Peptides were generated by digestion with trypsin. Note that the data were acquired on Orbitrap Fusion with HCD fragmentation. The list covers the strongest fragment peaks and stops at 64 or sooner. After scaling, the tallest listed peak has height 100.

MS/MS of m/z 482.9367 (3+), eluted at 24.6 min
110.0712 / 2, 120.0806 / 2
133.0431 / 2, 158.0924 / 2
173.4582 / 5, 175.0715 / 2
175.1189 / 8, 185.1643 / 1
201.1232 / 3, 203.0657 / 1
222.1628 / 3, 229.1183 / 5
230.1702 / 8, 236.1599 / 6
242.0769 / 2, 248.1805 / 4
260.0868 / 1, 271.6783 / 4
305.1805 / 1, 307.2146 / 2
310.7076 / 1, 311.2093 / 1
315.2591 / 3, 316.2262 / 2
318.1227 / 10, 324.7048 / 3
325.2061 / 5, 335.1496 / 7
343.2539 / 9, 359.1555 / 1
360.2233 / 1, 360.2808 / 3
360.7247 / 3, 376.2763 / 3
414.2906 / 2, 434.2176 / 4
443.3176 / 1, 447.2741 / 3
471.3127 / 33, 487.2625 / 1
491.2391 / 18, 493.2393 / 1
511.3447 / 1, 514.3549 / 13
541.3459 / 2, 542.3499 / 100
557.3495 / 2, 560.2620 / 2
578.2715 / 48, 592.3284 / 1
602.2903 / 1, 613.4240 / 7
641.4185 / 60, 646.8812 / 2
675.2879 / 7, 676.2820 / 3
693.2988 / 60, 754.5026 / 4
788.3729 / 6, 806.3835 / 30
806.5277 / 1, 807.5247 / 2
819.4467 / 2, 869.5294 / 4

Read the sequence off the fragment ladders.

The neutral mass is 1445.788 Da for the 3+ precursor at m/z 482.9367.

With water plus a proton (19.018) as the starting point, the y ladder from the C-terminus reads:
y1 175.1189: +156.1011 = R
y2 335.1496: +160.0307 = C(+57.02)
y3 434.2176: +99.0680 = V
y4 491.2391: +57.0215 = G
y5 578.2715: +87.0324 = S
y6 693.2988: +115.0273 = D
y7 806.3835: +113.0847 = L/I
From the end of the y ladder to the whole peptide (MH+): 640.41 = a gap, not read here

In the b series, reading runs from the N-terminus and begins at a proton (1.007):
b1 343.2539: +342.2466 = L/I with the terminal +229.16
b2 471.3127: +128.0588 = Q
b3 542.3499: +71.0372 = A
b4 641.4185: +99.0686 = V
b5 754.5026: +113.0841 = L/I
b6 869.5294: +115.0268 = D

The matching peptide is [+229.1629]-IQAVIDSGVC[+57.0215]R; 1445.786 Da is its calculated mass. The mass differences alone cannot distinguish L from I.

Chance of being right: 99%
Fragment annotation: 133.0431: Imm-C(cam), 158.0924: y1-NH3, 175.0715: internal DS-CO, 175.1189: y1, 201.1232: internal ID-CO, 203.0657: internal DS, 229.1183: internal ID, 230.1702: whole tag, 242.0769: internal DSG-H2O, 260.0868: internal DSG, 315.2591: a1, 318.1227: y2-NH3, 335.1496: y2, 343.2539: b1, 359.1555: internal DSGV, 434.2176: y3, 443.3176: a2, 471.3127: b2, 491.2391: y4, 514.3549: a3, 542.3499: b3, 560.2620: y5-H2O, 578.2715: y5, 613.4240: a4, 641.4185: b4, 675.2879: y6-H2O, 693.2988: y6, 754.5026: b5, 788.3729: y7-H2O, 806.3835: y7, 869.5294: b6